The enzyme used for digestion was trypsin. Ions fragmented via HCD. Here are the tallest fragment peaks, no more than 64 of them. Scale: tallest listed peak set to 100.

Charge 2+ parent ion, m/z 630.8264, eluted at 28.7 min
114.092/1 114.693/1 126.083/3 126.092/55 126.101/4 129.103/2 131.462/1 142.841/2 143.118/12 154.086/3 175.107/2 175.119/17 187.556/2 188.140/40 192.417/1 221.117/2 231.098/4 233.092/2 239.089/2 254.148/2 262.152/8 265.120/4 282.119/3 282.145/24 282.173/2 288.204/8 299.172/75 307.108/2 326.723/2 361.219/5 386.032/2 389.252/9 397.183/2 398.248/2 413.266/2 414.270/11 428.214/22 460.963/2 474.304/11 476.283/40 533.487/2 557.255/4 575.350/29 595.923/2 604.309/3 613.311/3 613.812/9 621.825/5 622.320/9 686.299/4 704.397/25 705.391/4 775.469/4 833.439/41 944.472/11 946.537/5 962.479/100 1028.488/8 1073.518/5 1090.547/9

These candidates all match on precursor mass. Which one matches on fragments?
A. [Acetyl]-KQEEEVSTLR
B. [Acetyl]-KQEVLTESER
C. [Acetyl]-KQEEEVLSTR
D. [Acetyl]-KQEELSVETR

Selected: A, [Acetyl]-KQEEEVSTLR. Matching the b and y ions to the spectrum gives 13 for A, 6 for B, 11 for C and 8 for D.

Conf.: strong, 85%
Other candidates: K[Acetyl]QEEEVSTLR (very weak, 15%)
Assignments, assuming the first:
143.118	a1
175.119	y1
282.145	b2-NH3
288.204	y2
299.172	b2
389.252	y3
428.214	b3
476.283	y4
557.255	b4
575.350	y5
621.825	prec-H2O^2
622.320	prec-NH3^2
686.299	b5
704.397	y6
833.439	y7
944.472	y8-H2O
962.479	y8
1073.518	y9-NH3
1090.547	y9